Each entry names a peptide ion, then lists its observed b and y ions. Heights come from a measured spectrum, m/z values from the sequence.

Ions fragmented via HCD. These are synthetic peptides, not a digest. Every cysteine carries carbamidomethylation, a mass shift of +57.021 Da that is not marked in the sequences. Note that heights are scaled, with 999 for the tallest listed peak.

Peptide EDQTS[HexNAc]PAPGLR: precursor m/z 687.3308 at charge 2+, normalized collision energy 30
• mz 610.367 | int 999 | assignment y6
• mz 442.277 | int 290 | assignment y4
• mz 373.135 | int 90 | assignment b3
• mz 175.119 | int 60 | assignment y1
• mz 474.183 | int 50 | assignment b4
• mz 305.687 | int 40 | assignment y6²⁺
• mz 513.314 | int 40 | assignment y5
• mz 900.479 | int 40 | assignment y7
• mz 245.077 | int 30 | assignment b2
• mz 1001.526 | int 20 | assignment y8

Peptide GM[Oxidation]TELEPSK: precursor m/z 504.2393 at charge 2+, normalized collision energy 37
• mz 331.198 | int 999 | assignment y3
• mz 234.145 | int 180 | assignment y2
• mz 205.064 | int 170 | assignment b2
• mz 147.113 | int 130 | assignment y1
• mz 573.324 | int 130 | assignment y5
• mz 803.415 | int 130 | assignment y7
• mz 702.367 | int 90 | assignment y6
• mz 460.240 | int 70 | assignment y4
• mz 306.112 | int 40 | assignment b3

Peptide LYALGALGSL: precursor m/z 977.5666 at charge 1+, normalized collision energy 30
• mz 348.192 | int 999 | assignment b3
• mz 589.334 | int 799 | assignment b6
• mz 277.155 | int 480 | assignment b2
• mz 518.297 | int 250 | assignment b5
• mz 276.155 | int 150 | assignment y3
• mz 389.239 | int 150 | assignment y4
• mz 219.134 | int 120 | assignment y2
• mz 630.382 | int 120 | assignment y7
• mz 702.419 | int 120 | assignment b7
• mz 461.276 | int 100 | assignment b4
• mz 517.298 | int 100 | assignment y6
• mz 460.277 | int 70 | assignment y5
• mz 701.419 | int 50 | assignment y8
• mz 759.440 | int 50 | assignment b8
• mz 846.472 | int 40 | assignment b9
• mz 132.102 | int 30 | assignment y1

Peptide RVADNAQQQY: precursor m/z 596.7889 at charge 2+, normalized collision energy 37
• mz 755.379 | int 999 | assignment b7
• mz 556.284 | int 869 | assignment b5
• mz 627.321 | int 769 | assignment b6
• mz 442.241 | int 579 | assignment b4
• mz 883.438 | int 380 | assignment b8
• mz 182.081 | int 280 | assignment y1
• mz 314.164 | int 200 | assignment b6²⁺
• mz 327.214 | int 150 | assignment b3
• mz 256.177 | int 80 | assignment b2
• mz 310.140 | int 70 | assignment y2
• mz 1011.497 | int 60 | assignment b9
• mz 278.646 | int 40 | assignment b5²⁺
• mz 378.193 | int 40 | assignment b7²⁺
• mz 506.252 | int 30 | assignment b9²⁺

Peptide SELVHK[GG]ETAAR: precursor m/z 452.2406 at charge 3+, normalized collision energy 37
• mz 463.744 | int 999 | assignment y7²⁺
• mz 789.421 | int 879 | assignment y6
• mz 547.283 | int 679 | assignment y5
• mz 217.082 | int 549 | assignment b2
• mz 175.119 | int 490 | assignment y1
• mz 418.241 | int 410 | assignment y4
• mz 926.480 | int 410 | assignment y7
• mz 317.193 | int 220 | assignment y3
• mz 513.278 | int 130 | assignment y8²⁺
• mz 569.820 | int 100 | assignment y9²⁺
• mz 246.156 | int 70 | assignment y2
• mz 395.214 | int 60 | assignment y6²⁺
• mz 330.166 | int 50 | assignment b3

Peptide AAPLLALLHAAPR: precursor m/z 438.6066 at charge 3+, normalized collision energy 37
• mz 551.305 | int 999 | assignment y5
• mz 414.246 | int 879 | assignment y4
• mz 276.156 | int 679 | assignment y5²⁺
• mz 664.389 | int 480 | assignment y6
• mz 848.510 | int 480 | assignment y8
• mz 777.473 | int 330 | assignment y7
• mz 343.209 | int 230 | assignment y3
• mz 424.759 | int 230 | assignment y8²⁺
• mz 961.594 | int 210 | assignment y9
• mz 332.698 | int 200 | assignment y6²⁺
• mz 481.301 | int 200 | assignment y9²⁺
• mz 143.081 | int 160 | assignment b2
• mz 272.172 | int 150 | assignment y2
• mz 389.240 | int 130 | assignment y7²⁺
• mz 175.119 | int 100 | assignment y1
• mz 537.843 | int 70 | assignment y10²⁺
• mz 1074.678 | int 50 | assignment y10
• mz 240.134 | int 20 | assignment b3

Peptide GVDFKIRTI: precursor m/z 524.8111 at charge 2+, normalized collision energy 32
• mz 389.251 | int 999 | assignment y3
• mz 892.525 | int 949 | assignment y7
• mz 502.335 | int 929 | assignment y4
• mz 630.430 | int 809 | assignment y5
• mz 446.766 | int 709 | assignment y7²⁺
• mz 272.124 | int 569 | assignment b3
• mz 777.498 | int 559 | assignment y6
• mz 157.097 | int 370 | assignment b2
• mz 496.300 | int 130 | assignment y8²⁺
• mz 315.719 | int 120 | assignment y5²⁺
• mz 408.740 | int 110 | assignment b7²⁺
• mz 660.372 | int 90 | assignment b6
• mz 459.264 | int 80 | assignment b8²⁺
• mz 132.102 | int 50 | assignment y1
• mz 233.150 | int 50 | assignment y2
• mz 419.193 | int 40 | assignment b4
• mz 816.473 | int 30 | assignment b7
• mz 547.287 | int 20 | assignment b5
• mz 917.520 | int 10 | assignment b8

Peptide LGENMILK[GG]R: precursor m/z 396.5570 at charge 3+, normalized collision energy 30
• mz 530.341 | int 999 | assignment y3
• mz 643.425 | int 280 | assignment y4
• mz 417.257 | int 270 | assignment y2
• mz 175.119 | int 180 | assignment y1
• mz 414.198 | int 170 | assignment b4
• mz 545.239 | int 130 | assignment b5
• mz 774.465 | int 60 | assignment y5
• mz 171.113 | int 50 | assignment b2
• mz 888.508 | int 50 | assignment y6
• mz 300.155 | int 40 | assignment b3
• mz 265.674 | int 20 | assignment y3²⁺
• mz 209.132 | int 10 | assignment y2²⁺
• mz 387.736 | int 10 | assignment y5²⁺
• mz 509.279 | int 10 | assignment y7²⁺

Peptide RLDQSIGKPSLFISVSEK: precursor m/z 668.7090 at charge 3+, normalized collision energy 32
• mz 898.510 | int 999 | assignment b8
• mz 1106.609 | int 939 | assignment y10
• mz 713.394 | int 839 | assignment b6
• mz 770.416 | int 829 | assignment b7
• mz 553.808 | int 500 | assignment y10²⁺
• mz 809.440 | int 460 | assignment y7
• mz 600.310 | int 450 | assignment b5
• mz 549.288 | int 350 | assignment y5
• mz 385.219 | int 330 | assignment b3
• mz 662.372 | int 310 | assignment y6
• mz 1009.556 | int 300 | assignment y9
• mz 363.187 | int 280 | assignment y3
• mz 147.113 | int 250 | assignment y1
• mz 922.524 | int 240 | assignment y8
• mz 810.454 | int 220 | assignment y15²⁺
• mz 498.285 | int 180 | assignment b9²⁺
• mz 513.278 | int 130 | assignment b4
• mz 462.256 | int 110 | assignment y4
• mz 671.878 | int 90 | assignment b12²⁺
• mz 276.155 | int 80 | assignment y2
• mz 598.343 | int 80 | assignment b11²⁺
• mz 771.936 | int 80 | assignment b14²⁺
• mz 728.420 | int 70 | assignment b13²⁺
• mz 617.856 | int 50 | assignment y11²⁺
• mz 646.366 | int 50 | assignment y12²⁺
• mz 541.801 | int 40 | assignment b10²⁺
• mz 924.509 | int 40 | assignment y17²⁺
• mz 929.507 | int 40 | assignment b17²⁺
• mz 1291.726 | int 40 | assignment y12
• mz 300.659 | int 20 | assignment b5²⁺
• mz 821.470 | int 20 | assignment b15²⁺
• mz 864.986 | int 20 | assignment b16²⁺

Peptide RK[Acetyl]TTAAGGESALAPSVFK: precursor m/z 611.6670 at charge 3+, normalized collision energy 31
• mz 577.334 | int 999 | assignment y5
• mz 648.372 | int 929 | assignment y6
• mz 761.456 | int 789 | assignment y7
• mz 671.383 | int 659 | assignment b6
• mz 785.426 | int 589 | assignment b8
• mz 600.346 | int 440 | assignment b5
• mz 728.405 | int 440 | assignment b7
• mz 919.525 | int 400 | assignment y9
• mz 914.469 | int 370 | assignment b9
• mz 832.493 | int 320 | assignment y8
• mz 1072.538 | int 250 | assignment b11
• mz 457.738 | int 200 | assignment b9²⁺
• mz 294.181 | int 190 | assignment y2
• mz 364.706 | int 140 | assignment b7²⁺
• mz 393.217 | int 140 | assignment b8²⁺
• mz 501.254 | int 140 | assignment b10²⁺
• mz 147.113 | int 80 | assignment y1
• mz 289.171 | int 70 | assignment y5²⁺
• mz 336.195 | int 70 | assignment b6²⁺
• mz 480.282 | int 60 | assignment y4
• mz 529.309 | int 60 | assignment b4
• mz 1001.501 | int 60 | assignment b10
• mz 1048.567 | int 50 | assignment y10
• mz 593.315 | int 40 | assignment b12²⁺
• mz 300.677 | int 20 | assignment b5²⁺
• mz 327.214 | int 20 | assignment b2
• mz 428.262 | int 20 | assignment b3
• mz 536.773 | int 20 | assignment b11²⁺
• mz 1105.589 | int 20 | assignment y11
• mz 1162.610 | int 20 | assignment y12
• mz 381.231 | int 10 | assignment y7²⁺
• mz 460.266 | int 10 | assignment y9²⁺

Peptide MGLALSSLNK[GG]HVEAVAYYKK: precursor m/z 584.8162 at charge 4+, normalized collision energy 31
• mz 925.992 | int 999 | assignment y15²⁺
• mz 882.476 | int 400 | assignment y14²⁺
• mz 189.069 | int 390 | assignment b2
• mz 782.418 | int 360 | assignment y12²⁺
• mz 672.372 | int 340 | assignment y5
• mz 147.113 | int 310 | assignment y1
• mz 302.153 | int 300 | assignment b3
• mz 982.534 | int 270 | assignment y16²⁺
• mz 601.334 | int 260 | assignment y4
• mz 971.520 | int 210 | assignment y8
• mz 838.960 | int 190 | assignment y13²⁺
• mz 438.271 | int 180 | assignment y3
• mz 617.664 | int 180 | assignment y15³⁺
• mz 783.409 | int 170 | assignment b14²⁺
• mz 842.477 | int 170 | assignment y7
• mz 1018.052 | int 170 | assignment y17²⁺
• mz 373.190 | int 160 | assignment b4
• mz 725.396 | int 160 | assignment y11²⁺
• mz 679.037 | int 140 | assignment y17³⁺
• mz 275.208 | int 130 | assignment y2
• mz 655.358 | int 130 | assignment y16³⁺
• mz 771.440 | int 130 | assignment y6
• mz 1070.588 | int 110 | assignment y9
• mz 1207.647 | int 110 | assignment y10
• mz 588.653 | int 90 | assignment y14³⁺
• mz 660.339 | int 60 | assignment b7
• mz 336.689 | int 50 | assignment y5²⁺